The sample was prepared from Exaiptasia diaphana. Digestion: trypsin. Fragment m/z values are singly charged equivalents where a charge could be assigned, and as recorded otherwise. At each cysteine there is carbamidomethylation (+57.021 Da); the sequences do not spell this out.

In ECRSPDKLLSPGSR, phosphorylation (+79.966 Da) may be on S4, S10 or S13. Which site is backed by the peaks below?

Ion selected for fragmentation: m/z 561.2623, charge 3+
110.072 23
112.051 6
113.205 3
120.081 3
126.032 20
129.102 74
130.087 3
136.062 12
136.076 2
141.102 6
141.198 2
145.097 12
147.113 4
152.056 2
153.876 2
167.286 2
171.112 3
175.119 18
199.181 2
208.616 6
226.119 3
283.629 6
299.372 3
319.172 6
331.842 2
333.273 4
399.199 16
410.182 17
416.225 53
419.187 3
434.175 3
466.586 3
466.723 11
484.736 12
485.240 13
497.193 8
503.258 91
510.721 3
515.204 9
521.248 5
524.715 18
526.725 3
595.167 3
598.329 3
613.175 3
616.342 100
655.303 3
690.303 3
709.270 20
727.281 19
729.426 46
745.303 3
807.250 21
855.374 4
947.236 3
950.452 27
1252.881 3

On the basis of y5 at 503.258, y6 at 616.342 and y7 at 729.426, the site that fits is S4, not S10. Ion evidence (y4 at 416.225, y5 at 503.258 and y6 at 616.342) fits S4, not S13. So it is S4: ECRS(ph)PDKLLSPGSR.

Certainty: very high
Fragment ions:
m/z 175.12: y1
m/z 319.17: y3
m/z 416.23: y4
m/z 208.62: y4++
m/z 503.26: y5
m/z 616.34: y6
m/z 729.43: y7
m/z 613.18: b4
m/z 399.20: y4-NH3
m/z 598.33: y6-H2O
m/z 515.20: b4-H3PO4
m/z 595.17: b4-H2O
m/z 727.28: b6-H3PO4
m/z 807.25: b6-H2O
m/z 855.37: b7-H3PO4
m/z 484.74: b8-H3PO4++
m/z 524.72: b8-H2O++
m/z 485.24: b8-H3PO4++ isotope